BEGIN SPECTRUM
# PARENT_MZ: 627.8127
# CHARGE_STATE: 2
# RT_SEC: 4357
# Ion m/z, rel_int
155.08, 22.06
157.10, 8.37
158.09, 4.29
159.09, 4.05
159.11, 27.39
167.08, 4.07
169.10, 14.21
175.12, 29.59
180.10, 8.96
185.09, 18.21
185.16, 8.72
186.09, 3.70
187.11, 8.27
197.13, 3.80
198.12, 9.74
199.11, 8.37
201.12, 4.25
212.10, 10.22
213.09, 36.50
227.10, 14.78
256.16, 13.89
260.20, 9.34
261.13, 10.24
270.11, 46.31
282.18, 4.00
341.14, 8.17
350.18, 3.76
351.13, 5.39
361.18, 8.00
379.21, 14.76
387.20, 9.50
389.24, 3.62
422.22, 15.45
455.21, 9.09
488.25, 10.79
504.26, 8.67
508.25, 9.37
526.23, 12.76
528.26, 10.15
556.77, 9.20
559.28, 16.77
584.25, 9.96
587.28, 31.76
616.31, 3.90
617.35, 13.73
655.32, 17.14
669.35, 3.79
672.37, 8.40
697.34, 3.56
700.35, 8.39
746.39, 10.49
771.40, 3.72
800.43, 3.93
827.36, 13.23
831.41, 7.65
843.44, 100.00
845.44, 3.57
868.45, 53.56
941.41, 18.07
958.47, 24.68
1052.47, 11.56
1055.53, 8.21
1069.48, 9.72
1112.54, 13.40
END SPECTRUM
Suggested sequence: AAGPDPELDELK (firm, 99%)
Theoretical neutral mass: 1253.6139 Da
Mass error: -2.5 ppm
Cleavages seen: 9 of 11
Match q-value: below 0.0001
Organism: Ruegeria pomeroyi
Measured neutral mass: 1253.611 Da
Stretches of unproven order: L11-K12
Explained peaks: 260.20 y2; 270.11 internal-GPD; 341.14 internal-AGPD; 389.24 y3; 422.22 y7 2+; 455.21 internal-DPEL; 504.26 y4; 528.26 y9 2+; 556.77 y10 2+; 584.25 internal-PELDE; 617.35 y5; 697.34 internal-PELDEL; 746.39 y6; 843.44 y7; 958.47 y8; 1055.53 y9; 1112.54 y10
Probable co-eluting peptide: SVQNGDFEGFR [z=2] - 175.12 y1; 187.11 b2; 379.21 y3; 508.25 y4; 655.32 y5; 941.41 y8

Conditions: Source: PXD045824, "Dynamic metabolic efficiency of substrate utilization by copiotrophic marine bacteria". The study's record names Alteromonas macleodii and Ruegeria pomeroyi DSS-3. Sample details: strain: DSS-3; material: cells; medium: acetate. Proteins were digested with trypsin. Instrument = Orbitrap Fusion.